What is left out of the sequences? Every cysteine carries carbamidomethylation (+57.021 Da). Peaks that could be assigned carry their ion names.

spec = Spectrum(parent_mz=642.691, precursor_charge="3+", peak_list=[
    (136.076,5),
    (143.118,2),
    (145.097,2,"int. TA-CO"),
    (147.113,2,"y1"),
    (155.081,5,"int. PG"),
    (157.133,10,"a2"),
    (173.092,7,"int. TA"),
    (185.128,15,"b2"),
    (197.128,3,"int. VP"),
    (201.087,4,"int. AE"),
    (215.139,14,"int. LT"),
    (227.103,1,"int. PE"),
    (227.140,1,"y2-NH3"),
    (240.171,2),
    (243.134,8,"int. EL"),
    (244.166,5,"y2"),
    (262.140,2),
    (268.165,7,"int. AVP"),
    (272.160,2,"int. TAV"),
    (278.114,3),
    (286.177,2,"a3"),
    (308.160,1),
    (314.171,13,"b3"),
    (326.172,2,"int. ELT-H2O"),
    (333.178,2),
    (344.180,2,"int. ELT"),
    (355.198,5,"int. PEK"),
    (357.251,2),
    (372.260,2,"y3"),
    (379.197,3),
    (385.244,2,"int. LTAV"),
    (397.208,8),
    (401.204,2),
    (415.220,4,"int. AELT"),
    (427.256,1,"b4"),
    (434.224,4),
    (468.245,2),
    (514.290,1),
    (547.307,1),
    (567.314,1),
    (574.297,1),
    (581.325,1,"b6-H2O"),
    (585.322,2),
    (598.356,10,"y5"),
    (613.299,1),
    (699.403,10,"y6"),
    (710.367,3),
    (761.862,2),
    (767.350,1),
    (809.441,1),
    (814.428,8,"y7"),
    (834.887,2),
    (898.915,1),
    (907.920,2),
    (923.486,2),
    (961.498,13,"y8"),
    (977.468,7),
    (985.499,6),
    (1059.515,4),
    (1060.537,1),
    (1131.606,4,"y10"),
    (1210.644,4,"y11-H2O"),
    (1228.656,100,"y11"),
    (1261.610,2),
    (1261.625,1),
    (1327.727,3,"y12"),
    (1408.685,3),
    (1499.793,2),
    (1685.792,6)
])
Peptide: IAELTAVPGIFDTPEKPK - almost certain
PTMs: none | Molecular formula: C89H144N20O27 | Explained intensity: 75% | Cleavages seen: 13 of 17 | Protein: Peptidase T (pepT, A0A1M5PV13) | Order not fixed by the main ion series: I1-A2, T5-A6, G9-I10, P14-E15

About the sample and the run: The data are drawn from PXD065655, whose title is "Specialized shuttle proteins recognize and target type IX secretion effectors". Material from Flavobacterium johnsoniae was analysed. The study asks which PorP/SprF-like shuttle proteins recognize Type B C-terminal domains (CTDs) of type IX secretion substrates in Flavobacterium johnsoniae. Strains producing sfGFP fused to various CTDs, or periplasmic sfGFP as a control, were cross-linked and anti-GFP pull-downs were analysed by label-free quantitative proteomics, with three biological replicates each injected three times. Conditions of this sample: strain: CJ1827 (streptomycin-resistant derivative of ATCC 17061); material: cell lysate; medium: Casitone Yeast Extract (CYE); extract: anti-GFP co-immunoprecipitation after DSSO cross-linking. Proteolytic enzyme: trypsin. Which instrument? Q Exactive Plus. Multiply charged fragments may be listed at their singly charged m/z, since the data were charge-deconvoluted.